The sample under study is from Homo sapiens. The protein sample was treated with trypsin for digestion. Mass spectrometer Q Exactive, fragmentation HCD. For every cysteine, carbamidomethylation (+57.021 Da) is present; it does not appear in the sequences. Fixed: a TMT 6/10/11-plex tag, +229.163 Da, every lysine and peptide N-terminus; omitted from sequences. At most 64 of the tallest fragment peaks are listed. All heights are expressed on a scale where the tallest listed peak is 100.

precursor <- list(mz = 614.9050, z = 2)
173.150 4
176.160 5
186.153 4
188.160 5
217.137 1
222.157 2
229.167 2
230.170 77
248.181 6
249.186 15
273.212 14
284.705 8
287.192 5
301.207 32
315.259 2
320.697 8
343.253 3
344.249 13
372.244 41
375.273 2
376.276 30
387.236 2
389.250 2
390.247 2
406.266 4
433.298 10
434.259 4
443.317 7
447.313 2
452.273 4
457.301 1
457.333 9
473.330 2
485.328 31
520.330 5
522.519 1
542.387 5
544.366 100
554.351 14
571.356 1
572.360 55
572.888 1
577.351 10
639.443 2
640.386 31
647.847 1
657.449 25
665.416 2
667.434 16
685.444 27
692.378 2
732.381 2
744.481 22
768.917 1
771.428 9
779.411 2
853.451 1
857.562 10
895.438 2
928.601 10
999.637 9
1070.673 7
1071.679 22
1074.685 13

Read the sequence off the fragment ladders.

Since the precursor at m/z 614.9050 has charge 2+, its neutral mass is 1227.795 Da.

y series from the C-terminal end, starting value H2O + H+ (19.018):
y1 376.276: +357.258 = K(+229.16)
y2 447.313: +71.037 = A
y3 544.366: +97.053 = P
y4 657.449: +113.083 = L/I
y5 744.481: +87.032 = S
y6 857.562: +113.081 = L/I
y7 928.601: +71.039 = A
Spacing between the final y ion and MH+: 300.20 = A with the terminal +229.16

From a start of one proton (1.007), the b ions read from the N-terminal end:
b1 301.207: +300.200 = A with the terminal +229.16
b2 372.244: +71.037 = A
b3 485.328: +113.084 = L/I
b4 572.360: +87.032 = S
b5 685.444: +113.084 = L/I
Subtracting water and the last b ion from MH+: 525.35 = unidentified residues

This spectrum was matched to AALSLPAK, which has a computed mass of 1227.796 Da. The steps do not tell L from I, so the letters chosen there are not shown by the ladders.

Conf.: 0.99
Matched peaks: y1 = 376.276, y2 = 447.313, y3 = 544.366, y4 = 657.449, y5 = 744.481, y6 = 857.562, y7 = 928.601, b1 = 301.207, b2 = 372.244, b3 = 485.328, b4 = 572.360, b5 = 685.444, y4-H2O = 639.443, b4-H2O = 554.351, b5-H2O = 667.434, a1 = 273.212, a2 = 344.249, a3 = 457.333, tag ion = 230.170